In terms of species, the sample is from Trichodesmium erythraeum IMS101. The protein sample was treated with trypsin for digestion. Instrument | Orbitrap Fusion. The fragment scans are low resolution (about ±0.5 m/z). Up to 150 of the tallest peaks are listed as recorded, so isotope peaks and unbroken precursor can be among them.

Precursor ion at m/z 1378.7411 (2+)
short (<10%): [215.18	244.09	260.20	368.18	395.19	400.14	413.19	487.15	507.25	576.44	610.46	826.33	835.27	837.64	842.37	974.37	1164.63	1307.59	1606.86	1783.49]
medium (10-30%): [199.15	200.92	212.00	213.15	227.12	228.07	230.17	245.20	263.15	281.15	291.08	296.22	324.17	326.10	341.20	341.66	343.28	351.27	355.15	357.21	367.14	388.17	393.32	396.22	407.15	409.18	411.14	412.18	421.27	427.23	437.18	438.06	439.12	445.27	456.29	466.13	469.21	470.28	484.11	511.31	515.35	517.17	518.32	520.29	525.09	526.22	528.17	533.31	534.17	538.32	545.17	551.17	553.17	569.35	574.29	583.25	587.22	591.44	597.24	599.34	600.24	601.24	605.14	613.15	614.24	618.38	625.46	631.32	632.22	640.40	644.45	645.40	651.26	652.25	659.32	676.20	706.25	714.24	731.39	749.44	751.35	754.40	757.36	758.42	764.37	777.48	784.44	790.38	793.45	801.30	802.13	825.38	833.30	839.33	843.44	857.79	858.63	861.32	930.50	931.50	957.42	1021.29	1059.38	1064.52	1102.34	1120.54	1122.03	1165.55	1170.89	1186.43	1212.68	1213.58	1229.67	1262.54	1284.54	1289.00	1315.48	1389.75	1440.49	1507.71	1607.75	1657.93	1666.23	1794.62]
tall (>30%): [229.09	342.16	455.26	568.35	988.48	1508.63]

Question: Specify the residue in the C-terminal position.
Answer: K = lysine.

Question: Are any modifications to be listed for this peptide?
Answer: None.

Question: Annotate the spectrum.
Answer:
229.09 b2
324.17 b3-H2O
342.16 b3
388.17 y3
427.23 a4
437.18 b4-H2O
455.26 b4
456.29 b4 13C
517.17 y4
568.35 b5
569.35 b5 13C
601.24 y5-NH3
618.38 y5
731.39 y6
754.40 y13²⁺
784.44 y7-H2O
931.50 y8
988.48 y9
1229.67 y11
1507.71 y13
1606.86 y14

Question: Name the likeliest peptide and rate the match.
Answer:
* EVLIINPNSAVVYDQLGEALTEIQK (99%)

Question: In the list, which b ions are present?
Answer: b2, b3, b4 and b5.

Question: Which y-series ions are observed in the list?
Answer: y3, y4, y5, y6, y8, y9, y11, y13 and y14.

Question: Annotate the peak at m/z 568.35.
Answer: m/z 568.35 is b5: the first 5 residues (EVLII), charge 1+.